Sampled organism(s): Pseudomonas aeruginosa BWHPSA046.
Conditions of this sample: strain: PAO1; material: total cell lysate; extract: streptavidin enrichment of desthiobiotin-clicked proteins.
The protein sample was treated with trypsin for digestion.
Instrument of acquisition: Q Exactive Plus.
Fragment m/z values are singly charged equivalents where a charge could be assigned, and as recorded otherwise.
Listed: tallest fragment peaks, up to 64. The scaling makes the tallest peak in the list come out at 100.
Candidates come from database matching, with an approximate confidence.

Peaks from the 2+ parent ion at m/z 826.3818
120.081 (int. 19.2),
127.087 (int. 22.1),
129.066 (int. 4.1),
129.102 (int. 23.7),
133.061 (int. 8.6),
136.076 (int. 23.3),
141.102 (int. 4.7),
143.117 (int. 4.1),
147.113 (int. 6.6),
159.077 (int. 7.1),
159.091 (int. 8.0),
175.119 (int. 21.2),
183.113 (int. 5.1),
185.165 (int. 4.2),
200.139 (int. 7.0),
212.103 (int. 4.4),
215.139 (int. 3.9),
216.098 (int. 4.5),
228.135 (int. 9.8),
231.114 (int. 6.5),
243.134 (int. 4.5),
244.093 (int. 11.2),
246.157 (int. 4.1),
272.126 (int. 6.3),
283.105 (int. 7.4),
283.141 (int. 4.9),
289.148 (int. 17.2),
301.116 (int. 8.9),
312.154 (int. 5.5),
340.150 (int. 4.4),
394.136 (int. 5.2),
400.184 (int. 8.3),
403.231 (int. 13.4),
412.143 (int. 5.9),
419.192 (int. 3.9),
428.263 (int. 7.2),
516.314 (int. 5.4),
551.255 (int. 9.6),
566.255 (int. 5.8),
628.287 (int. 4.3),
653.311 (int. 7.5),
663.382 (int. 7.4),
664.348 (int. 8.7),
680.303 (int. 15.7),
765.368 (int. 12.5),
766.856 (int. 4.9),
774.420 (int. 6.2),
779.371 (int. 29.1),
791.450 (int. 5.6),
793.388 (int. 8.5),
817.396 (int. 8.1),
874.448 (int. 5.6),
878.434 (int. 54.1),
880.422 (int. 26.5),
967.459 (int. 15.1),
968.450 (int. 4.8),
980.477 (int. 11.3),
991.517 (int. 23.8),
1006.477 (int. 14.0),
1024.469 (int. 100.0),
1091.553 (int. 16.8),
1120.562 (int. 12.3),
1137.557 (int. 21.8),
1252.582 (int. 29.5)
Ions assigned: 175.119 [y1 +R], 419.192 [y3 +ED], 566.255 [y4 +F], 680.303 [y5 +N], 793.388 [y6 +L], 880.422 [y7 +S], 967.459 [y8 +S], 1024.469 [y9 +G], 1137.557 [y10 +L], 1252.582 [y11 +N(deam)], 272.126 [b3 +VGD], 400.184 [b4 +Q], 628.287 [b6 +N(deam)L], 1006.477 [y9-H2O], 129.102 [a2], 200.139 [LN-CO internal], 216.098 [DQ-CO internal], 228.135 [LN internal], 244.093 [DQ internal], 301.116 [GDQ internal], 120.081 [imm. F]
Interpretation: VGDQN(deam)LGSSLNFEDR (confidence 99%)
Formula: C68H106N20O28; Precursor error: +0.3 ppm; Bond coverage: 11 of 14; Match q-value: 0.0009; Source protein: Lipid A deacylase PagL (pagL, Q9HVD1); Protein positions: 116-130; Precursor neutral mass: 1650.749 Da